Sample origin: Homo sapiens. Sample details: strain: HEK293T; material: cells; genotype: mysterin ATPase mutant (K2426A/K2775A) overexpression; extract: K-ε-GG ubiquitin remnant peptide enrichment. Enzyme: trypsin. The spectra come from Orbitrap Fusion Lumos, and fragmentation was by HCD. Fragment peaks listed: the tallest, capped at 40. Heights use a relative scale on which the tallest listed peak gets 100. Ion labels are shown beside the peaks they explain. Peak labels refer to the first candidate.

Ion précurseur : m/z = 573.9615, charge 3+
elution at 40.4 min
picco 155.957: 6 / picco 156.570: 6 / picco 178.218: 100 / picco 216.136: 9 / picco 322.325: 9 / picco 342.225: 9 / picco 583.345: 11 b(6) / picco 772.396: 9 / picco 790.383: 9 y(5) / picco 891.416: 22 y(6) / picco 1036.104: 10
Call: KGVAINM(+15.99)VTEEDK(+114.04)R
Reliability: about even, 60%
Alternatives: something unlisted (about even, 40%)
Neutral mass: 1718.863 Da